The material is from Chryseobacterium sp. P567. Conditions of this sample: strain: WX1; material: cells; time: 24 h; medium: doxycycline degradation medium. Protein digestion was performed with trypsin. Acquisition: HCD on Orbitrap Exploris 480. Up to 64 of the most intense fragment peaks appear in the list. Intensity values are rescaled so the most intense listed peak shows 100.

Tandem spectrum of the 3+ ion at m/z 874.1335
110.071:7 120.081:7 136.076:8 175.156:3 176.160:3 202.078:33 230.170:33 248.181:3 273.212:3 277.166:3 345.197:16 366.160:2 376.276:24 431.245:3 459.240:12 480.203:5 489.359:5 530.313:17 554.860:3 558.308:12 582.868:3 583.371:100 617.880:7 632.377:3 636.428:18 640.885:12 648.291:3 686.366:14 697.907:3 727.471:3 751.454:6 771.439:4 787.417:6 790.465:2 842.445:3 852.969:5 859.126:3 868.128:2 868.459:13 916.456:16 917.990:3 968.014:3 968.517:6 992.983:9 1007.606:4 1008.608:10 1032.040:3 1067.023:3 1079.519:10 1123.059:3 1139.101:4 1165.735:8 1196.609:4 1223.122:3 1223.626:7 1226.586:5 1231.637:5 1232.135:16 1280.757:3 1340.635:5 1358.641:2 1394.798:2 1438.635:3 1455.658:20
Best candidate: [+229.1629]-DNVQTEYFNN[+0.9840]GK[+229.1629]DFIK[+229.1629] (confidence 99%)
Mods: a TMT 6/10/11-plex tag on the N-terminus, deamidation on N10, a TMT 6/10/11-plex tag on K12 and a TMT 6/10/11-plex tag on K16; Chemical formula: C110[13C]12H185N24[15N]3O36; Monoisotopic mass: 2619.3789 Da; Precursor error: -0.1 ppm; Share of listed intensity explained: 74%; Neutral mass: 2619.379 Da; Order taken from the database: none
Fragment ions: 376.28 (y1 +K[+229.1629]) | 489.36 (y2 +I) | 636.43 (y3 +F) | 751.45 (y4 +D) | 554.86 (y5^2 +K[+229.1629]) | 1165.74 (y6 +G) | 583.37 (y6^2) | 1280.76 (y7 +N[+0.9840]) | 640.89 (y7^2) | 1394.80 (y8 +N) | 697.91 (y8^2) | 771.44 (y9^2 +F) | 852.97 (y10^2 +Y) | 968.01 (y12^2 +TE) | 1032.04 (y13^2 +Q) | 345.20 (b1 +[+229.1629]-D) | 459.24 (b2 +N) | 558.31 (b3 +V) | 686.37 (b4 +Q) | 787.42 (b5 +T) | 916.46 (b6 +E) | 1079.52 (b7 +Y) | 1226.59 (b8 +F) | 1340.64 (b9 +N) | 1455.66 (b10 +N[+0.9840]) | 992.98 (b13^2 +GK[+229.1629]D) | 1123.06 (b15^2 +FI) | 632.38 (y7-17^2) | 1438.64 (b10-17) | 431.25 (a2) | 530.31 (a3) | 868.13 (parent-18^3) | 868.46 (parent-17^3) | 120.08 (imm F) | 136.08 (imm Y) | 230.17 (cleaved tag) | 968.52 (y12^2 13C)